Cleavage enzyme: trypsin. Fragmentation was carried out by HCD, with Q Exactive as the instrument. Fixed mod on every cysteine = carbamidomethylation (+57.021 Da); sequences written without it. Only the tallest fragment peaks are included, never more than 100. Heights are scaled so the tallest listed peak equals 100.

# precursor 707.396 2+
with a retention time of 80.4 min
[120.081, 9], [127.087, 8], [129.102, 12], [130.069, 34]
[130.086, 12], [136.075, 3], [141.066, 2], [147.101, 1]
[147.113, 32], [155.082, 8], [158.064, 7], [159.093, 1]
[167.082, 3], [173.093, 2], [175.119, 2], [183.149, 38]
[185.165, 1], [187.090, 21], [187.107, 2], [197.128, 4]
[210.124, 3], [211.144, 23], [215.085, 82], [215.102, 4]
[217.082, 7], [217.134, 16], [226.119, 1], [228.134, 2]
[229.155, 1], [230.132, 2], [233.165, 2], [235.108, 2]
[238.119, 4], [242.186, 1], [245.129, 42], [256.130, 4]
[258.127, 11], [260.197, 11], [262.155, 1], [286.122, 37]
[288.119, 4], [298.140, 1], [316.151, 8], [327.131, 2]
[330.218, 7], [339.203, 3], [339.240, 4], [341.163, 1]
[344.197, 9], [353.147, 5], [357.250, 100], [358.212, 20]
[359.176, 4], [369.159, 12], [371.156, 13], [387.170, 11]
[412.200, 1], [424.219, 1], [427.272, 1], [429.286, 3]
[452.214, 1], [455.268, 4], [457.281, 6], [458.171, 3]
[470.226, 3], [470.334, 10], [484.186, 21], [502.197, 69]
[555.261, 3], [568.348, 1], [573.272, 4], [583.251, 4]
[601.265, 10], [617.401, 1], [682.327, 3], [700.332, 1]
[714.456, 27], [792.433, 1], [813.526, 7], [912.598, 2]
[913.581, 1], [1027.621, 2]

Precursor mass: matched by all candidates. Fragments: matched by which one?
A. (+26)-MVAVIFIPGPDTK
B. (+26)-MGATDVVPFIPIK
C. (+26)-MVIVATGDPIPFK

B - (+26)-MGATDVVPFIPIK. Matched b and y ions stand at 2 for A, 16 for B and 2 for C.

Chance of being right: 90%
Ion assignments: 147.113 = y1, 260.197 = y2, 357.250 = y3, 470.334 = y4, 617.401 = y5, 714.456 = y6, 813.526 = y7, 912.598 = y8, 1027.621 = y9, 158.064 = b1, 215.085 = b2, 286.122 = b3, 387.170 = b4, 502.197 = b5, 601.265 = b6, 700.332 = b7, 129.102 = y1-H2O, 130.086 = y1-NH3, 242.186 = y2-H2O, 339.240 = y3-H2O, 369.159 = b4-H2O, 484.186 = b5-H2O, 583.251 = b6-H2O, 682.327 = b7-H2O, 130.069 = a1, 187.090 = a2, 258.127 = a3, 359.176 = a4, 573.272 = a6, 155.082 = internal-AT-H2O, 173.093 = internal-AT, 183.149 = internal-IP-CO, 187.107 = internal-DV-CO, 197.128 = internal-VP, 211.144 = internal-IP, 215.102 = internal-DV, 217.082 = internal-TD, 217.134 = internal-PF-CO, 245.129 = internal-PF, 288.119 = internal-ATD, 298.140 = internal-TDV-H2O, 316.151 = internal-TDV, 344.197 = internal-VPF, 358.212 = internal-PFI, 455.268 = internal-PFIP, 457.281 = internal-VPFI, 568.348 = internal-PFIPI, 120.081 = Imm-F